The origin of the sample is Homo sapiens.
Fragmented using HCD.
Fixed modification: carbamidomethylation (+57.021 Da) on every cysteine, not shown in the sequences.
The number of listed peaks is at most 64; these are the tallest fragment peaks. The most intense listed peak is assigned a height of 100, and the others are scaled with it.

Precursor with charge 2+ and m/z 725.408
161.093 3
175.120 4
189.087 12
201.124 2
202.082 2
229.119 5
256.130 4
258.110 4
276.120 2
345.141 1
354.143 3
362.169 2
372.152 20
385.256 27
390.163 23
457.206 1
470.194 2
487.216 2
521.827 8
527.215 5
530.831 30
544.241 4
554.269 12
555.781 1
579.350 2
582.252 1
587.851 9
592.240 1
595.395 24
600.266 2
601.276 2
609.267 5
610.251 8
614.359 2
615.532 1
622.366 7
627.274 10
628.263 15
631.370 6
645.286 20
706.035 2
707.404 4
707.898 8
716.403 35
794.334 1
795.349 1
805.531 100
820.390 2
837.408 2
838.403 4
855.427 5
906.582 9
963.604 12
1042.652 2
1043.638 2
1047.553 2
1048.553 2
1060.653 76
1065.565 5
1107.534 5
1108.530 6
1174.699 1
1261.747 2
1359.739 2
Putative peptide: TSSNPGTPLPLPLR (high, 99%)
Formula: C64H108N18O20
Share of listed intensity explained: 86%
Bonds covered: 9 of 13
Protein's organism: Homo sapiens
Measured neutral mass: 1448.801 Da
Stretches of unproven order: T1-S2, P8-L9, P10-L11, P12-L13
Fragment assignments: y7 at 805.531; y10 at 1060.653; precursor-H2O++ at 716.403; y10++ at 530.831; y3 at 385.256; y5 at 595.395; b4 at 390.163; b4-H2O at 372.152; b7 at 645.286; b7-NH3 at 628.263; b2 at 189.087; y9 at 963.604; b7-H2O at 627.274; y11++ at 587.851; y8 at 906.582; y10-H2O++ at 521.827; y12-H2O++ at 622.366; y12++ at 631.370; b11 at 1065.565; b9 at 855.427; b6-NH3 at 527.215; b9-NH3 at 838.403; b3-H2O at 258.110; internal-PGT at 256.130; b6 at 544.241; y1 at 175.120; a2 at 161.093; a4 at 362.169; b9-H2O at 837.408; y10-H2O at 1042.652; b11-H2O 13C at 1048.553; internal-SN at 202.082; b5 at 487.216; b11-H2O at 1047.553; b5-NH3 at 470.194; b3 at 276.120; y10-NH3 at 1043.638; y11 at 1174.699